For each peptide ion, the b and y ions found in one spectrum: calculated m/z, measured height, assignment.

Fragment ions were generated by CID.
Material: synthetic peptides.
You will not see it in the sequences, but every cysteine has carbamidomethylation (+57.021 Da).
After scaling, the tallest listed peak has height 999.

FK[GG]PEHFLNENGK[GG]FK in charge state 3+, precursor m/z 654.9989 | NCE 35
```
244.137 -> I=20 (b3(2+))
294.181 -> I=30 (y2)
377.188 -> I=70 (b5(2+))
390.214 -> I=230 (b2)
450.722 -> I=160 (b6(2+))
475.738 -> I=40 (y7(2+))
507.264 -> I=150 (b7(2+))
532.280 -> I=30 (y8(2+))
536.319 -> I=20 (y3)
564.285 -> I=90 (b8(2+))
593.341 -> I=90 (y4)
605.814 -> I=150 (y9(2+))
616.309 -> I=40 (b4)
628.807 -> I=130 (b9(2+))
674.344 -> I=50 (y10(2+))
685.828 -> I=80 (b10(2+))
707.383 -> I=130 (y5)
714.339 -> I=20 (b11(2+))
738.865 -> I=40 (y11(2+))
753.368 -> I=110 (b5)
787.392 -> I=999 (y12(2+))
835.408 -> I=60 (b12(2+))
836.426 -> I=90 (y6)
900.436 -> I=50 (b6)
908.460 -> I=60 (y13(2+))
908.942 -> I=40 (b13(2+))
950.469 -> I=190 (y7)
1013.520 -> I=30 (b7)
1063.553 -> I=80 (y8)
1210.621 -> I=20 (y9)
```

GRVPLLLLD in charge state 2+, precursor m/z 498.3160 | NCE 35
```
247.129 -> I=80 (y2)
360.213 -> I=30 (y3)
375.255 -> I=90 (b7(2+))
431.797 -> I=999 (b8(2+))
473.297 -> I=10 (y4)
523.335 -> I=10 (b5)
636.419 -> I=60 (b6)
749.503 -> I=230 (b7)
```

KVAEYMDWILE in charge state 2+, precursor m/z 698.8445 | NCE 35
```
261.145 -> I=320 (y2)
299.208 -> I=10 (b3)
374.229 -> I=40 (y3)
428.250 -> I=110 (b4)
512.234 -> I=20 (b8(2+))
560.308 -> I=90 (y4)
568.776 -> I=200 (b9(2+))
591.314 -> I=130 (b5)
625.318 -> I=559 (b10(2+))
675.335 -> I=80 (y5)
722.354 -> I=150 (b6)
806.375 -> I=70 (y6)
837.381 -> I=100 (b7)
969.439 -> I=90 (y7)
1023.460 -> I=210 (b8)
1098.481 -> I=30 (y8)
1136.544 -> I=999 (b9)
1169.518 -> I=20 (y9)
1249.629 -> I=270 (b10)
```

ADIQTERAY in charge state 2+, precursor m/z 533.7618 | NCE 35
```
182.081 -> I=260 (y1)
187.071 -> I=30 (b2)
253.118 -> I=200 (y2)
269.635 -> I=10 (y4(2+))
300.155 -> I=210 (b3)
384.188 -> I=60 (y6(2+))
407.706 -> I=90 (b7(2+))
409.219 -> I=290 (y3)
428.214 -> I=200 (b4)
440.730 -> I=609 (y7(2+))
443.225 -> I=300 (b8(2+))
498.243 -> I=50 (y8(2+))
538.262 -> I=160 (y4)
639.310 -> I=999 (y5)
658.304 -> I=90 (b6)
767.368 -> I=539 (y6)
814.405 -> I=360 (b7)
880.452 -> I=80 (y7)
885.442 -> I=609 (b8)
```

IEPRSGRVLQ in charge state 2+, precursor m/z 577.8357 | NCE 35
```
243.134 -> I=10 (b2)
398.725 -> I=30 (b7(2+))
448.259 -> I=200 (b8(2+))
456.772 -> I=999 (y8(2+))
496.288 -> I=20 (b4)
504.801 -> I=50 (b9(2+))
659.383 -> I=40 (y6)
895.511 -> I=40 (b8)
1008.595 -> I=20 (b9)
```